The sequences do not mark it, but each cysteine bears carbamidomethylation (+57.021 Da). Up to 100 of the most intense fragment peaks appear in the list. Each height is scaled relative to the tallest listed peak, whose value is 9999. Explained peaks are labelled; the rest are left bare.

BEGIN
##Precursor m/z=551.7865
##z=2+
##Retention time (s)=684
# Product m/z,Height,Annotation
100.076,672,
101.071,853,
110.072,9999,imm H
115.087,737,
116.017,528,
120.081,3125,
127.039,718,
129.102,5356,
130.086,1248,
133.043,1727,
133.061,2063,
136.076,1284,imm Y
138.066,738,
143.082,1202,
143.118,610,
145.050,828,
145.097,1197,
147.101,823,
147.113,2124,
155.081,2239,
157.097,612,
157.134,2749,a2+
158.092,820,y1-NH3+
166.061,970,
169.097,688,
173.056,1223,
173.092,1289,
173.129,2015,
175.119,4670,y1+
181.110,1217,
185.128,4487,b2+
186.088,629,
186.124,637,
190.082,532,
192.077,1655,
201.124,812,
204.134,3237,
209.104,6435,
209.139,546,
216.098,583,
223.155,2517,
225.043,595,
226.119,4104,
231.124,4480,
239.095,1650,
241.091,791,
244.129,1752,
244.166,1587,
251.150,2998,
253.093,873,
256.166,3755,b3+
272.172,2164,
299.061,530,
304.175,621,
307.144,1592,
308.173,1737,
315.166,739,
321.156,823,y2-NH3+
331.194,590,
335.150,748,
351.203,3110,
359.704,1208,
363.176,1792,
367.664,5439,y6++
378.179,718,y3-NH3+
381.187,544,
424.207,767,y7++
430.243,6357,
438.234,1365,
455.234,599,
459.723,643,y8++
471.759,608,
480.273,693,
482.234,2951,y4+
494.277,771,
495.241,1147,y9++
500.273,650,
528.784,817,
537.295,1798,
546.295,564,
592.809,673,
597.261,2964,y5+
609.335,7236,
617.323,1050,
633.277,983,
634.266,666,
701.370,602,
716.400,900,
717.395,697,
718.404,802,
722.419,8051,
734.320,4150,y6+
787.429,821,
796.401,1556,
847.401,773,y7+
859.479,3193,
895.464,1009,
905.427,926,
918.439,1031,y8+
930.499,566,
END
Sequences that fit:
1) LAAIHDSGYR: 99%
Calculated monoisotopic mass: 1101.5567 Da
Mass error: +1.6 ppm
Probably mixed in: DKHLASLYR (2+, m/z 551.81): b2+ at 244.129 | b3+ at 381.187 | y5+ at 609.335 | y6+ at 722.419 | y7+ at 859.479

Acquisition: The sample is from Chlamydomonas reinhardtii. Recorded for this sample: strain: 21gr (CC-1690, mt+); genotype: wild type; material: cilia. Protease for the digest: trypsin. The instrument in this experiment was Q Exactive HF; ions were fragmented by HCD.